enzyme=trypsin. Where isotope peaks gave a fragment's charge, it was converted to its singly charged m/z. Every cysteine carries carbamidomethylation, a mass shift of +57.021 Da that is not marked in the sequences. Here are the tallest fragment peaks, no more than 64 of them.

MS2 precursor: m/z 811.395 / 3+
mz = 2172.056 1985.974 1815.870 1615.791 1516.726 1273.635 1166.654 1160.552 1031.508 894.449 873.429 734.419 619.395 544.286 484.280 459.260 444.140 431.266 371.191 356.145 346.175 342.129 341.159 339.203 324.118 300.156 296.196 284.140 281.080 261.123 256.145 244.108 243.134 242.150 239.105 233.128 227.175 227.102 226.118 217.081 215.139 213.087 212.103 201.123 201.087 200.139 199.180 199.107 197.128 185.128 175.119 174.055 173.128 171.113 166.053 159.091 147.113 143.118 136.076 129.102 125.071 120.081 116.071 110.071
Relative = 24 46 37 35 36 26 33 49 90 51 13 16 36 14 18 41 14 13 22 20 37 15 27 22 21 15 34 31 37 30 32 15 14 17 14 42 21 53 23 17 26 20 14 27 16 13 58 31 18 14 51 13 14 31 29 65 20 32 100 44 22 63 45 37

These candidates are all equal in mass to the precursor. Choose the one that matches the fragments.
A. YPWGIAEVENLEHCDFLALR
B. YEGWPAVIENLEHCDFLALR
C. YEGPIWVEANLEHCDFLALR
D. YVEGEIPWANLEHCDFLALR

Option: A; peptide: YPWGIAEVENLEHCDFLALR. Matching b and y ions: 13 for A, 8 for B, 8 for C and 7 for D.

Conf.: very strong, 99%
What each peak is:
110.071 → imm(H)
120.081 → imm(F)
136.076 → imm(Y)
143.118 → internal-GI-CO
159.091 → imm(W)
171.113 → internal-GI
175.119 → y1
185.128 → internal-IA
201.087 → internal-AE
215.139 → internal-LE-CO
233.128 → a2
242.150 → internal-GIA
243.134 → internal-LE
244.108 → internal-WG
256.145 → internal-PW-CO
261.123 → b2
284.140 → internal-PW
300.156 → internal-AEV
341.159 → internal-PWG
371.191 → internal-GIAE
619.395 → y5
734.419 → y6
894.449 → y7
1031.508 → y8
1160.552 → y9
1273.635 → y10
1516.726 → y12
1615.791 → y13
1815.870 → y15
1985.974 → y17
2172.056 → y18